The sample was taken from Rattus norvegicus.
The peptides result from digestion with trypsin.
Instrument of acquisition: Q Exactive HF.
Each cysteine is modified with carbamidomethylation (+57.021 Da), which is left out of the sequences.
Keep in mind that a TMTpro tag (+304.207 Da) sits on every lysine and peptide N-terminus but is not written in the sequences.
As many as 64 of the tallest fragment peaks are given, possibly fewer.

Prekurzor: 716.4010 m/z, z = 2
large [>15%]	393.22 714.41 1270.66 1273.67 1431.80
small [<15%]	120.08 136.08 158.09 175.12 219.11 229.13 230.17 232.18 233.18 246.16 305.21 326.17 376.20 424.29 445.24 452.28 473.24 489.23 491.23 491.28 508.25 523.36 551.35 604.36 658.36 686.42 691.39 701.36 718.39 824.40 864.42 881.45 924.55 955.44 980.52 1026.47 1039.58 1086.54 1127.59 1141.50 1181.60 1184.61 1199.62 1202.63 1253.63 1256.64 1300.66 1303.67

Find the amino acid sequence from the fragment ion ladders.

Neutral mass 1430.787 Da (precursor m/z 716.4010, 2+).

y series, reading in from the C-terminus, initial value water plus a proton (19.018):
y1 175.12: +156.10 = R
y2 246.16: +71.04 = A
y3 393.22: +147.06 = F
y4 508.25: +115.03 = D
y6 718.39: +210.14 = a gap that could be L/I + P
y7 881.45: +163.06 = Y
y8 980.52: +99.07 = V
Subtract the last y ion from the whole peptide (MH+): 451.27 = F with the terminal +304.21

From a start of one proton (1.007), the b ions read from the N-terminal end:
b1 452.28: +451.27 = F with the terminal +304.21
b2 551.35: +99.07 = V
b3 714.41: +163.06 = Y
b5 924.55: +210.14 = a gap that could be L/I + P
b6 1039.58: +115.03 = D
Step from the final b ion to the whole peptide (MH+ - H2O): 374.20 = a gap, left open

Result: FVY[gap 210.14]DFAR, incomplete where a mass is shown.

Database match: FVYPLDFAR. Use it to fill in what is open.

210.14 = PL (calculated 210.137)
Its calculated mass is 1430.788 Da, and the precursor gives 1430.787.

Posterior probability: 99%
Peak identities: immonium F = 120.08 | immonium Y = 136.08 | y1-NH3 = 158.09 | y1 = 175.12 | y2-NH3 = 229.13 | y2 = 246.16 | whole tag = 305.21 | internal-PLD = 326.17 | y3-NH3 = 376.20 | y3 = 393.22 | a1 = 424.29 | b1 = 452.28 | internal-PLDF = 473.24 | internal-YPLD = 489.23 | y4-NH3 = 491.23 | y4 = 508.25 | a2 = 523.36 | b2 = 551.35 | a3 = 686.42 | y6-NH3 = 701.36 | b3 = 714.41 | y6 = 718.39 | y7-NH3 = 864.42 | y7 = 881.45 | b5 = 924.55 | y8 = 980.52 | b6 = 1039.58 | parent = 1431.80